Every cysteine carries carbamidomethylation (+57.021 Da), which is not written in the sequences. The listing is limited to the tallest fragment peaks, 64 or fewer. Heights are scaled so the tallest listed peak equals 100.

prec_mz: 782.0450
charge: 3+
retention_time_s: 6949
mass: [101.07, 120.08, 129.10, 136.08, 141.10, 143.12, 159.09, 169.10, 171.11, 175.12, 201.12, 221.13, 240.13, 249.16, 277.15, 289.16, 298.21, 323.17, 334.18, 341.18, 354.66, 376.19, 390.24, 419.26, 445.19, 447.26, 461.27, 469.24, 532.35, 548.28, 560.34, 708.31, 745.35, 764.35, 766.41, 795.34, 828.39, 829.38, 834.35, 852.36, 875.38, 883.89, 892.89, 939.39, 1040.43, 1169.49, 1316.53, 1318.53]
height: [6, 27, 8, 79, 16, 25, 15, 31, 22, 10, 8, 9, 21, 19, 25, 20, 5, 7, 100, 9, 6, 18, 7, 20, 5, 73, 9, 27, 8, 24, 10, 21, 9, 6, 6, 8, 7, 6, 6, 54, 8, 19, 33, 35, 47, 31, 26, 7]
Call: AVYLLPAATQFETSGSCTASNR (prob. 0.99)
Modifications: only the fixed ones
Molecular formula: C100H158N28O35S
Precursor mass error: -1.4 ppm
Backbone bonds with an ion: 15 of 21
Assignments: y1 = 175.12, y2 = 289.16, y3 = 376.19, y5 = 548.28, y6 = 708.31, y6++ = 354.66, y7 = 795.34, y8 = 852.36, y9 = 939.39, y10 = 1040.43, y11 = 1169.49, y12 = 1316.53, y17++ = 892.89, b2 = 171.11, b3 = 334.18, b4 = 447.26, b5 = 560.34, y8-H2O = 834.35, y17-H2O++ = 883.89, a2 = 143.12, a4 = 419.26, a5 = 532.35, int. PA-CO = 141.10, int. PA = 169.10, int. PAA = 240.13, int. YL-CO = 249.16, int. YL = 277.15, int. PAAT = 341.18, int. YLL = 390.24, int. PAATQ = 469.24, imm Q = 101.07, imm F = 120.08, imm Y = 136.08

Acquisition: The proteins had been digested by trypsin. Mass spectrometer: Q Exactive HF. Fragmentation method: HCD.